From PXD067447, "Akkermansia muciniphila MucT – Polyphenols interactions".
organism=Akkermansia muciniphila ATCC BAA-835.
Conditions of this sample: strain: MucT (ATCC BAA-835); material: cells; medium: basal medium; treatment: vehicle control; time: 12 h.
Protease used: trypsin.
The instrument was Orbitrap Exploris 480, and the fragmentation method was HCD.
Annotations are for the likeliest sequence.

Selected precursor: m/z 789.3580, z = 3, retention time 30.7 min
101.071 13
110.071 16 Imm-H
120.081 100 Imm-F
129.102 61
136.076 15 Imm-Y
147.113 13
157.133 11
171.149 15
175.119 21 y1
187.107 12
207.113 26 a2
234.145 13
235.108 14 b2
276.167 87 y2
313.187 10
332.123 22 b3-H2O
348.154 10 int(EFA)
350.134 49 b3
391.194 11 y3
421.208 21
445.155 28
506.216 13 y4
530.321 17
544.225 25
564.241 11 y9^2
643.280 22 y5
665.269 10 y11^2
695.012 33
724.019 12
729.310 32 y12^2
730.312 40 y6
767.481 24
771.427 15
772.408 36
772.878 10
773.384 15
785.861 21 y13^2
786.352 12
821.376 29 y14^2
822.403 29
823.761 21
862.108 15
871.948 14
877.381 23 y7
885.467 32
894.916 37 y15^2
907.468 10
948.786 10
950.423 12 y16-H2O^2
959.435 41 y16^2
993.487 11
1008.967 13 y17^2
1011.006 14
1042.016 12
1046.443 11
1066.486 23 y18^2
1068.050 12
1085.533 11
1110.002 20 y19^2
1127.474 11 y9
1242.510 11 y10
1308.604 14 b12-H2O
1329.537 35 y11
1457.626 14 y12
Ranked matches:
#1 FSDVEFAIKSDSYFSHDDTR (confidence 99%)
Mods: none
Chemical formula: C105H148N26O37
Calculated mass: 2365.0499 Da
Mass error: +1.0 ppm
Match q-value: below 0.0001
Species: Akkermansia muciniphila
Precursor neutral mass: 2365.052 Da